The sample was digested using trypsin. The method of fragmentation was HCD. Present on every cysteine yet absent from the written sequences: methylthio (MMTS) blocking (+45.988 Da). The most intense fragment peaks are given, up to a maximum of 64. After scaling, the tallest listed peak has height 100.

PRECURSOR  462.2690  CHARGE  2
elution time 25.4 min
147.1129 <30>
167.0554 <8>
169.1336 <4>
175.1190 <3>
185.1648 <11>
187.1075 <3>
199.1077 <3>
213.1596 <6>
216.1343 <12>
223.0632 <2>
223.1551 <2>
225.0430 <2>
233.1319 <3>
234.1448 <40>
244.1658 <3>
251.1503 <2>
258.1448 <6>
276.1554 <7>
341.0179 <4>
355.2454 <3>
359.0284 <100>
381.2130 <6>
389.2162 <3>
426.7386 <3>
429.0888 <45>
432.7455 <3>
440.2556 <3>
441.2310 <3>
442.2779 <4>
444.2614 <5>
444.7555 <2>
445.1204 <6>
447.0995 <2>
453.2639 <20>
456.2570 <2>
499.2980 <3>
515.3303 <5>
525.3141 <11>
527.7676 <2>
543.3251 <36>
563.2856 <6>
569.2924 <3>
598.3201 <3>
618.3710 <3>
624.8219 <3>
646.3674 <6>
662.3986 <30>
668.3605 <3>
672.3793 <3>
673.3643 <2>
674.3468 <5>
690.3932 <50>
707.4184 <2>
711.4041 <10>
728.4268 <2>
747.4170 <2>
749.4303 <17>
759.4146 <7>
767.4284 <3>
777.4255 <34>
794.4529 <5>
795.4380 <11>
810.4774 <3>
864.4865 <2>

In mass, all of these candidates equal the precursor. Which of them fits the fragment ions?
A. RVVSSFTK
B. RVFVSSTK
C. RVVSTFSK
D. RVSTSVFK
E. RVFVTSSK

C, namely RVVSTFSK. Number of matched b and y ions: 8 for A, 5 for B, 12 for C, 6 for D and 7 for E.

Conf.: 0.99
Explained peaks: y1 at 147.1129; y2 at 234.1448; y3 at 381.2130; y5 at 569.2924; y6 at 668.3605; y7 at 767.4284; b3 at 355.2454; b4 at 442.2779; b5 at 543.3251; b6 at 690.3932; b7 at 777.4255; b7^2+ at 389.2162; y2-18 at 216.1343; b5-18 at 525.3141; b6-18 at 672.3793; b6-17 at 673.3643; b7-18 at 759.4146; a5 at 515.3303; a6 at 662.3986; a7 at 749.4303; p-18^2+ at 453.2639; VS internal at 187.1075